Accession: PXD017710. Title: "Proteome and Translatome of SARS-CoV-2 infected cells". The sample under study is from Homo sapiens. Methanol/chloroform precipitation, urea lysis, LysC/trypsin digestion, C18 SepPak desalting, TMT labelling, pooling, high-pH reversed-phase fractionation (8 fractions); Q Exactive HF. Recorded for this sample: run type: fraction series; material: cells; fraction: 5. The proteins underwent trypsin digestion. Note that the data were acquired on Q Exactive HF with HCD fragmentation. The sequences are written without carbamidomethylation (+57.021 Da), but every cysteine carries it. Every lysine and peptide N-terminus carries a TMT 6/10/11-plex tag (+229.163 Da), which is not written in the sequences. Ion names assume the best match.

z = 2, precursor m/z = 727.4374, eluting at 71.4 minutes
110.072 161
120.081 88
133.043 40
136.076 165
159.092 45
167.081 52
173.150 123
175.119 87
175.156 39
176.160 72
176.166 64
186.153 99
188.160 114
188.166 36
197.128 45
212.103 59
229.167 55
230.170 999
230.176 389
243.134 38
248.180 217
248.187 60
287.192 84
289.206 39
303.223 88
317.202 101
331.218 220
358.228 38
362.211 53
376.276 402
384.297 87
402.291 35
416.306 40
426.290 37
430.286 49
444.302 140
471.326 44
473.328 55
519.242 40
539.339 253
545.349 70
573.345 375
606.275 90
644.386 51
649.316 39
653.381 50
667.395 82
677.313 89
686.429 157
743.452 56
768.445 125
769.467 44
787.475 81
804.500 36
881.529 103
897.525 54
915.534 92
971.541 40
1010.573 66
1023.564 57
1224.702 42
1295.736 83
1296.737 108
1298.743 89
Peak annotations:
  376.276 y1 +K
  539.339 y2 +Y
  667.395 y3 +Q
  768.445 y4 +T
  881.529 y5 +L
  1010.573 y6 +E
  331.218 b1 +T
  444.302 b2 +L
  573.345 b3 +E
  686.429 b4 +L
  787.475 b5 +T
  915.534 b6 +Q
  426.290 b2-H2O
  769.467 b5-H2O
  897.525 b6-H2O
  303.223 a1
  416.306 a2
  545.349 a3
  136.076 imm. Y
  230.170 whole tag
Best match: TLELTQYK
Reliability: 99%
PTMs: only the fixed ones; Elemental formula: C61[13C]8H114N12[15N]2O19; Calculated mass: 1452.8594 Da; Mass error: +0.6 ppm; Matched intensity: 52%; Protein match: Microtubule-associated tumor suppressor 1 (MTUS1, Q9ULD2); Position in protein: 902-909; Organism: Homo sapiens